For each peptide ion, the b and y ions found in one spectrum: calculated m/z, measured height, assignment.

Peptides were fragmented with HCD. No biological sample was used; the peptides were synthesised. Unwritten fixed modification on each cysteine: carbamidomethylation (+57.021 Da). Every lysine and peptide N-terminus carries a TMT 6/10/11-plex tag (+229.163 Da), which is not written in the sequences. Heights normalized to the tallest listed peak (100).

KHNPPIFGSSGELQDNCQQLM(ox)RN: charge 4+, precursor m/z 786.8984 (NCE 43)
1145.719;3% <b6>,1079.472;2% <y8>,965.429;2% <y7>,935.583;3% <b4>,912.014;2% <b13 2+>,855.472;24% <b12 2+>,
838.530;72% <b3>,805.398;4% <y6>,790.951;13% <b11 2+>,762.440;4% <b10 2+>,724.487;18% <b2>,718.924;10% <b9 2+>,
677.340;8% <y5>,675.408;23% <b8 2+>,646.898;26% <b7 2+>,587.428;32% <b1>,573.363;74% <b6 2+>,549.281;10% <y4>,
516.821;15% <b5 2+>,468.295;79% <b4 2+>,450.608;3% <b8 3+>,436.197;17% <y3>,431.601;1% <b7 3+>,419.769;100% <b3 2+>,
382.578;3% <b6 3+>,362.747;21% <b2 2+>,344.883;2% <b5 3+>,312.532;9% <b4 3+>,294.218;6% <b1 2+>,289.162;25% <y2>,
280.181;4% <b3 3+>,133.061;4% <y1>

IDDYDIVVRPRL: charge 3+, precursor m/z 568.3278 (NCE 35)
1063.551;3% <b7>,964.482;15% <b6>,852.578;3% <y7>,851.398;100% <b5>,739.494;4% <y6>,736.371;11% <b4>,
708.390;3% <b10 2+>,680.865;11% <y11 2+>,659.864;3% <b9 2+>,640.425;3% <y5>,573.308;46% <b3>,565.838;24% <y9 2+>,
458.281;11% <b2>,426.793;89% <y7 2+>,385.256;10% <y3>,370.250;56% <y6 2+>,343.254;8% <b1>,320.716;2% <y5 2+>,
271.182;2% <y4 2+>

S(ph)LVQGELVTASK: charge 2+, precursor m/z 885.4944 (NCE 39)
1260.736;6% <y10>,1161.668;17% <y9>,1036.528;4% <b7>,1033.609;29% <y8>,976.588;8% <y7>,923.444;8% <b6>,
847.545;22% <y6>,737.380;10% <b4>,734.461;43% <y5>,635.393;100% <y4>,609.321;21% <b3>,581.337;24% <y9 2+>,
534.345;62% <y3>,510.253;9% <b2>,463.308;78% <y2>,397.169;58% <b1>,376.276;75% <y1>

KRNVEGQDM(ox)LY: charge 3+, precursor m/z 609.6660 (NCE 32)
823.458;8% <b10 2+>,766.916;47% <b9 2+>,693.399;100% <b8 2+>,635.885;8% <b7 2+>,571.856;2% <b6 2+>,543.345;6% <b5 2+>,
295.165;5% <y2>,182.081;12% <y1>

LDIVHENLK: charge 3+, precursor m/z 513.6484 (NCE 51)
732.445;2% <y4>,670.434;8% <b4>,603.403;3% <y3>,571.365;22% <b3>,489.360;4% <y2>,458.281;100% <b2>,
376.276;12% <y1>,343.254;9% <b1>